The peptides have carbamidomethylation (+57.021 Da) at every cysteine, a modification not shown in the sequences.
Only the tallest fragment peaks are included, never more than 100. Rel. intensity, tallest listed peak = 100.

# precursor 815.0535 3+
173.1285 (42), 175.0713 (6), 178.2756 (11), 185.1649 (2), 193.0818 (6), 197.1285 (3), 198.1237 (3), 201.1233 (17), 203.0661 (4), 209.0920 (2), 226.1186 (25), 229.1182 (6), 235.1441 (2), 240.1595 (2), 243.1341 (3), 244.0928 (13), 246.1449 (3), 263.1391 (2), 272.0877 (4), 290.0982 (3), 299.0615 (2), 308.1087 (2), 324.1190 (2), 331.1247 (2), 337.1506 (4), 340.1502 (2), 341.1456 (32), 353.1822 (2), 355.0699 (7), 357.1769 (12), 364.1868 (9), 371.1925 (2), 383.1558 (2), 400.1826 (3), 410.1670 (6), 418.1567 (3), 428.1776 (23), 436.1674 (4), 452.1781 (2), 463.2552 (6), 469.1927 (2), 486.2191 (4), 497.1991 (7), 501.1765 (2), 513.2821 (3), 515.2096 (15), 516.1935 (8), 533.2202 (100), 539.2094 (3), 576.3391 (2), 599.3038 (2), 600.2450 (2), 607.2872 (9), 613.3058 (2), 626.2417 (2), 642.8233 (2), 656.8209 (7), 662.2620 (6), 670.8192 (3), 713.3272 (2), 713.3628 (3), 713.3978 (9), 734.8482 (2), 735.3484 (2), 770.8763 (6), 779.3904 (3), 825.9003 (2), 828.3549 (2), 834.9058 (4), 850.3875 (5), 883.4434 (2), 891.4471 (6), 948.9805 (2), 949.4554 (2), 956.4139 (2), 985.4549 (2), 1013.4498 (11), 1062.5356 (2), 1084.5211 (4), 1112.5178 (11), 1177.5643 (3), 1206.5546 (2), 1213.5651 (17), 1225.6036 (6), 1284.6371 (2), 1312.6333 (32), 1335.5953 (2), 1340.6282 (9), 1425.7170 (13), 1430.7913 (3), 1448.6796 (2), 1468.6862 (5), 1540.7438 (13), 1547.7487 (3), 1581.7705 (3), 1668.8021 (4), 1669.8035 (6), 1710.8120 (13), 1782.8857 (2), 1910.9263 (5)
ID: TVYVIHPNCEVLDQLEPQDSS
Probability correct: 99%
Other candidates: n/a
Mods: only the fixed ones; Molecular formula: C105H163N27O38S; Calculated monoisotopic mass: 2442.1373 Da; Mass error: +0.6 ppm; Share of listed intensity explained: 74%; Bonds covered: 16 of 20; Species: Saccharomyces cerevisiae; Residues the ladder does not order: T1-V2, P7-C9
What each peak is:
173.1285: a2
175.0713: y2-H2O
193.0818: y2
198.1237: internal-PQ-CO
201.1233: b2
203.0661: internal-DS
226.1186: internal-PQ
229.1182: internal-EV
235.1441: internal-VY-CO
243.1341: internal-LE
244.0928: internal-DQ
263.1391: internal-VY
290.0982: y3-H2O
308.1087: y3
331.1247: internal-QDS
341.1456: internal-PQD
353.1822: internal-QLE-H2O
357.1769: internal-LDQ
364.1868: b3
371.1925: internal-QLE
418.1567: y4-H2O
428.1776: internal-PQDS
436.1674: y4
463.2552: b4
486.2191: internal-DQLE
501.1765: internal-PNCE
513.2821: internal-YVIH
515.2096: y5-H2O
516.1935: y5-NH3
533.2202: y5
576.3391: b5
600.2450: internal-PNCEV
607.2872: b10++
656.8209: b11++
662.2620: y6
713.3272: internal-PNCEVL
713.3628: b12++
713.3978: b6
770.8763: b13++
825.9003: b14-H2O++
834.9058: b14++
891.4471: b15++
1084.5211: b9
1213.5651: b10
1284.6371: a11
1312.6333: b11
1425.7170: b12
1540.7438: b13
1668.8021: b14
1669.8035: b14 isotope
1910.9263: b16

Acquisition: Biological source: Saccharomyces cerevisiae. Crosslinking mass spectrometry was used to check the 3D organisation of the phosphorylated MCM2-7 double hexamer bound to Sld3-Sld7, especially the flexible Sld3/7 regions, in support of cryo-EM models. A single BS3-crosslinked preparation was digested and fractionated by size exclusion chromatography, and each fraction was analysed by LC-MS/MS, with some fractions injected twice. Sample details: run type: fraction series; material: purified MCM2-7 double hexamer-Sld3/Sld7 protein complex; treatment: BS3 crosslinking; dose: 5 mM BS3; extract: tryptic peptides, size exclusion enriched crosslinked peptides; fraction: SEC fraction 8. The enzyme used for digestion was trypsin. The data come from Orbitrap Fusion Lumos.